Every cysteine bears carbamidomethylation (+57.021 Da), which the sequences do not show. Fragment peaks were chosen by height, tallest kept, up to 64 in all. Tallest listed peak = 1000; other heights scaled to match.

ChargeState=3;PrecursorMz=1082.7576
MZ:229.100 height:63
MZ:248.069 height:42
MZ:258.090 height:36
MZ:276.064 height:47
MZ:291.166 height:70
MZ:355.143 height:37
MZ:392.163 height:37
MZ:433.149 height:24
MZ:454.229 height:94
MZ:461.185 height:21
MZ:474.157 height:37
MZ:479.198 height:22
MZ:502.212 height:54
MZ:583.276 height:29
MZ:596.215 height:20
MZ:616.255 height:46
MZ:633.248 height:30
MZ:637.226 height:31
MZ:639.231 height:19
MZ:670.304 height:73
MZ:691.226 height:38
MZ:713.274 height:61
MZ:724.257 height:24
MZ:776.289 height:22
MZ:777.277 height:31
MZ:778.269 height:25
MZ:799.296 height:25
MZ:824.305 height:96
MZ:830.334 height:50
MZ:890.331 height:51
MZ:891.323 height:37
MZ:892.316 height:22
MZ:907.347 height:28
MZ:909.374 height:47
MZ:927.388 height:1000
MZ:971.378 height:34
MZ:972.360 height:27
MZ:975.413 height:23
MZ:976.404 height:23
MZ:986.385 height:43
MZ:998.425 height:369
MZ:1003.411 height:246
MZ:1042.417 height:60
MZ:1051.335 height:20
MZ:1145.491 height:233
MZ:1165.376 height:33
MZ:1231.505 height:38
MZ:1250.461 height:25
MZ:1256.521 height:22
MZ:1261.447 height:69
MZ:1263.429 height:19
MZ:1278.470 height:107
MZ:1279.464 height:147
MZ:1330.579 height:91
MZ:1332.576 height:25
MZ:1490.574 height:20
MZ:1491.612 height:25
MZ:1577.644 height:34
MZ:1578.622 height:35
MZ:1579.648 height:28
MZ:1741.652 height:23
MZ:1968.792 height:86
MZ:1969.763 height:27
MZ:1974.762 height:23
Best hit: DCPPCFNCNLPMYSCGQFAPCSEYSGK
Est. probability: 0.99
Chemical formula: C136H196N36O45S6
Calculated mass: 3245.2480 Da
Mass error: +0.9 ppm
Backbone bonds with an ion: 15 of 26
Protein: Uncharacterized protein (SMACR_05816, A0A8S8ZGC0)
Observed mass: 3245.251 Da
Residues whose order the peaks leave open: D1-C2, P3-F6, N7-C8, P11-Y13, S14-C15, G16-Q17, S25-K27
Explained peaks: 927.388 = y8 | 998.425 = y9 | 1145.491 = y10 | 1279.464 = b10 13C | 1278.470 = b10 | 454.229 = y4 | 1330.579 = y12 | 1968.792 = y17 | 670.304 = y6 | 291.166 = y3 | 1261.447 = b10-NH3 | 229.100 = internal PM | 502.212 = internal PPCF | 830.334 = y7 | 276.064 = b2 | 909.374 = y8-H2O | 616.255 = internal PPCFN | 248.069 = a2 | 392.163 = internal PMY | 355.143 = internal CPP | 258.090 = internal CP | 1577.644 = y14 | 1165.376 = b9 | 777.277 = b6 | 637.226 = internal PCSEY | 583.276 = y5 | 433.149 = internal SCGQ | 724.257 = internal PCSEYS | 479.198 = internal PMYS | 1256.521 = y11-NH3 | 776.289 = internal PPCFNC | 1051.335 = b8 | 639.231 = internal PMYSC

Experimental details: Origin (species): Sordaria macrospora. Cleavage enzyme: trypsin.